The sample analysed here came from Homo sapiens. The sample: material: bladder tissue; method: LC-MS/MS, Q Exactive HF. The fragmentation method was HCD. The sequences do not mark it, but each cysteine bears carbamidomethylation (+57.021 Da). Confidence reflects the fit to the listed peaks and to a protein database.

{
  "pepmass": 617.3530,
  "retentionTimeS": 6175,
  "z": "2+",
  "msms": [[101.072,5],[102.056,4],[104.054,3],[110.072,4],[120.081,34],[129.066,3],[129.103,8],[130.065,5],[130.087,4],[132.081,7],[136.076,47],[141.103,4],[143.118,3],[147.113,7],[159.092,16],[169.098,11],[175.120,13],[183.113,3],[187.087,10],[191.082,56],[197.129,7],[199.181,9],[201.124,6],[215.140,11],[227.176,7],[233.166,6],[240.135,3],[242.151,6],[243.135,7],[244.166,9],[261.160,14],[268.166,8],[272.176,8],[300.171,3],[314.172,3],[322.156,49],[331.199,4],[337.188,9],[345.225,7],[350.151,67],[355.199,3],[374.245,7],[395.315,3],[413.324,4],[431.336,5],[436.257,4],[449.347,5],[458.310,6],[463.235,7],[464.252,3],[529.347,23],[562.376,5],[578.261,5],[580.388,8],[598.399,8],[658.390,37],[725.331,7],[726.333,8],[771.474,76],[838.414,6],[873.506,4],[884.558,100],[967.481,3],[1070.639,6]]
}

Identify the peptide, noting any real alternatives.
YWIIEALGIR
Chance of being right: 99%
Other contenders: none close

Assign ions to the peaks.
y1 at 175.12, y3 at 345.23, y4 at 458.31, y5 at 529.35, y6 at 658.39, y7 at 771.47, y8 at 884.56, y9 at 1070.64, b2 at 350.15, b3 at 463.24, a2 at 322.16, internal II-CO at 199.18, internal II at 227.18, internal ALG at 242.15, internal WI-CO at 272.18, internal WI at 300.17, imm. E at 102.06, imm. Y at 136.08, imm. W at 159.09
Probably co-isolated: ELAPAVSVLQLFCSSPK [z=3] - y1 at 147.11, b2 at 243.14, y2 at 244.17, b3 at 314.17, y3 at 331.20, y5 at 578.26, y6 at 725.33, y7 at 838.41